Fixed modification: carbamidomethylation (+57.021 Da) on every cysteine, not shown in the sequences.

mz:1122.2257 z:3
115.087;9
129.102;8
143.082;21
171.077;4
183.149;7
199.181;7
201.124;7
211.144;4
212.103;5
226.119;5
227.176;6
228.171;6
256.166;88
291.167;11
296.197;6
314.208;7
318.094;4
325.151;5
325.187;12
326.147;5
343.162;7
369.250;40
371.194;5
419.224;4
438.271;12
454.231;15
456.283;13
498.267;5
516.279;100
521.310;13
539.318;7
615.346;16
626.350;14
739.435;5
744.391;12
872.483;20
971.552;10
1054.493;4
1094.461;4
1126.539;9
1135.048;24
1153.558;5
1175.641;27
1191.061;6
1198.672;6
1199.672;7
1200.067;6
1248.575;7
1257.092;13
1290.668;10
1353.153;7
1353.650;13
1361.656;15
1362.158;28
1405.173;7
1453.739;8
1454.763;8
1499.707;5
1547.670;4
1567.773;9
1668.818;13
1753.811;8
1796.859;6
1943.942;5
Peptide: [+42.0106]-VIISTSPINEPNNFQTNYDGFVKEVPQGSK
Match probability: 0.99
Calculated monoisotopic mass: 3363.6623 Da | Mass error: -2.1 ppm | Share of listed intensity explained: 60% | Measured neutral mass: 3363.655 Da | Stretches of unproven order: V1-T5, P7-E10, P11-N13, F14-Q15, G20-F21, G28-K30
What each peak is: [(516.28, "y5"), (1362.16, "y24^2 13C"), (1175.64, "y11"), (1135.05, "y20^2"), (872.48, "y8"), (615.35, "y6"), (1361.66, "y24^2"), (454.23, "internal-PINE"), (1353.65, "y24-NH3^2 13C"), (456.28, "internal-VKEV"), (1668.82, "y15"), (325.19, "internal-PIN"), (744.39, "y7"), (291.17, "y3"), (1290.67, "y12"), (971.55, "y9"), (1126.54, "y20-NH3^2"), (1567.77, "y14"), (1454.76, "y13 13C"), (1453.74, "y13"), (129.10, "y1-H2O"), (183.15, "internal-PI-CO"), (314.21, "internal-IIS"), (1405.17, "y25^2"), (201.12, "internal-IS"), (1353.15, "y24-NH3^2"), (296.20, "internal-IIS-H2O"), (227.18, "a2"), (1191.06, "y21-NH3^2"), (228.17, "internal-VK"), (498.27, "y5-H2O"), (1943.94, "y17"), (226.12, "internal-PQ"), (326.15, "internal-PNN"), (212.10, "internal-PN"), (211.14, "internal-PI"), (419.22, "y4")]

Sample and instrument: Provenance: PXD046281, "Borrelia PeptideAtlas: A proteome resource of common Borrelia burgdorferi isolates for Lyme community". The analysed material came from Borreliella burgdorferi. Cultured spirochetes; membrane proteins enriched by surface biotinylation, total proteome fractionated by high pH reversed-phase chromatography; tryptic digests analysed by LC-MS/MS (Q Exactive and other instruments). Sample details: run type: fraction series; strain: B31-5A4; extract: total proteome, high pH reversed-phase fractionation; fraction: fraction 4.